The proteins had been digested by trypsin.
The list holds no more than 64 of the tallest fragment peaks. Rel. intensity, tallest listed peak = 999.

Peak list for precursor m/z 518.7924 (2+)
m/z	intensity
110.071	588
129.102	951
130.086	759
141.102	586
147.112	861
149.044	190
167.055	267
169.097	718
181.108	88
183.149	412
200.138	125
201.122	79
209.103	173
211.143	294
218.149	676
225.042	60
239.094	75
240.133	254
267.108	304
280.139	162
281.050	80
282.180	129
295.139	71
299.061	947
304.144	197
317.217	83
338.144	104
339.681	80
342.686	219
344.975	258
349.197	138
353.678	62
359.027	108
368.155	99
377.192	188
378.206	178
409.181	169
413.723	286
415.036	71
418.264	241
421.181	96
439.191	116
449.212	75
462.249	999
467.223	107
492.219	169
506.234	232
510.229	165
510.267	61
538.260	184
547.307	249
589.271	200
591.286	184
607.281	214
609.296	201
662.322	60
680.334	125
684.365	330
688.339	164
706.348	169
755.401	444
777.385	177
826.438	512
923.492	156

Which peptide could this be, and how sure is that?
LPAAHETVAK
Estimated confidence: very strong

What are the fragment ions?
110.071: imm. H
129.102: y1-H2O
130.086: y1-NH3
141.102: int PA-CO
147.112: y1
169.097: int PA
181.108: int AH-CO
183.149: a2
200.138: y2-H2O
201.122: y2-NH3
209.103: int AH
211.143: b2
218.149: y2
240.133: int PAA
267.108: int HE
280.139: int AAH
282.180: b3
317.217: y3
338.144: int AHE
342.686: y6²⁺
368.155: int HET
377.192: int PAAH
378.206: y7²⁺
409.181: int AAHE
413.723: y8²⁺
418.264: y4
439.191: int AHET
462.249: y9²⁺
467.223: int HETV
506.234: int PAAHE
547.307: y5
607.281: int PAAHET
684.365: y6
755.401: y7
826.438: y8
923.492: y9

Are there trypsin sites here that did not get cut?
It has none.

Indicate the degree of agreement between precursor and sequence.
m/z (calc) = 518.7929; error = -1.0 ppm.

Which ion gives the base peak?
m/z 462.249 is labelled y9²⁺, which refers to the last 9 residues (PAAHETVAK), charge 2+.

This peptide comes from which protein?
Hemopexin (Hpx, P20059), residues 26 to 35.